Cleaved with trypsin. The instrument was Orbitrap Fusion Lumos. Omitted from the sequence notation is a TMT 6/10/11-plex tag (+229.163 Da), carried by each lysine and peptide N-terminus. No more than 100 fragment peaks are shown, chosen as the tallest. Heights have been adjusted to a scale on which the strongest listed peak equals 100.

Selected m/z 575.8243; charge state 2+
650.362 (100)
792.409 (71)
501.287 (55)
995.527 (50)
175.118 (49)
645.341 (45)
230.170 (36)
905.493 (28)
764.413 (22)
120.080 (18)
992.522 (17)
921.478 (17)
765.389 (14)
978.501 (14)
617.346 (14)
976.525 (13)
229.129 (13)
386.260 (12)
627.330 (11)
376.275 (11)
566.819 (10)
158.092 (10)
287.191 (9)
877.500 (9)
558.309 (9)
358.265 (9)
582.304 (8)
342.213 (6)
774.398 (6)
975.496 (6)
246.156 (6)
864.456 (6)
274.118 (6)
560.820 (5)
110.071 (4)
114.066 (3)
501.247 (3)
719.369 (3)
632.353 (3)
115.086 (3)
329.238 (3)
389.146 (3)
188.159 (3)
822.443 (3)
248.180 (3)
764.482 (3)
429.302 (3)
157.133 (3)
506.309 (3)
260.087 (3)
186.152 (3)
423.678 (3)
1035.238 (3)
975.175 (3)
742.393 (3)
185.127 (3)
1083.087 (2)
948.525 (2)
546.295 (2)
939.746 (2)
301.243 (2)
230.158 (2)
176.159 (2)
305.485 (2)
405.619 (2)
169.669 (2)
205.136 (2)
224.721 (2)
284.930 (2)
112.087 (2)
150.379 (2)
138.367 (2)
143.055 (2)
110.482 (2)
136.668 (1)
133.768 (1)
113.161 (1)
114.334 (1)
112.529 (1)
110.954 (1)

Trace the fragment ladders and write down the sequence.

At charge 2+, a precursor m/z of 575.8243 gives a neutral mass of 1149.634 Da.

y series, C-terminal residue first, counted from water plus a proton (19.018):
y1 175.118: +156.100 = R
y2 246.156: +71.038 = A
y4 506.309: +260.153 = tentatively F + L/I, order unknown
y6 650.362: +144.053 = tentatively G + S, order unknown
y7 765.389: +115.027 = D
y8 864.456: +99.067 = V
Delta mass, final y ion to intact peptide (MH+): 286.19 = G with the terminal +229.16

Beginning at a proton (1.007), read the b ions from the N-terminus:
b1 287.191: +286.184 = G with the terminal +229.16
b2 386.260: +99.069 = V
b3 501.287: +115.027 = D
b4 558.309: +57.022 = G
b5 645.341: +87.032 = S
b6 792.409: +147.068 = F
b7 905.493: +113.084 = L/I
b8 976.525: +71.032 = A
Delta mass, final b ion to full peptide (MH+ minus water): 156.11 = R

The sequence assigned to this spectrum is GVDGSFLAR, and its computed mass is 1149.635 Da. The steps do not tell L from I, so the letters chosen there are not shown by the ladders.

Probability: 0.99
Fragment ions: 112.087 = R-NH3 immonium | 120.080 = F immonium | 157.133 = internal LA-CO | 158.092 = y(1)-NH3 | 175.118 = y(1) | 185.127 = internal LA | 229.129 = y(2)-NH3 | 230.170 = whole tag | 246.156 = y(2) | 260.087 = internal DGS | 287.191 = b(1) | 342.213 = y(3)-NH3 | 358.265 = a(2) | 386.260 = b(2) | 501.287 = b(3) | 506.309 = y(4) | 558.309 = b(4) | 566.819 = prec-H2O²⁺ | 617.346 = a(5) | 627.330 = b(5)-H2O | 632.353 = y(6)-H2O | 645.341 = b(5) | 650.362 = y(6) | 764.413 = a(6) | 765.389 = y(7) | 774.398 = b(6)-H2O | 792.409 = b(6) | 864.456 = y(8) | 877.500 = a(7) | 905.493 = b(7) | 976.525 = b(8)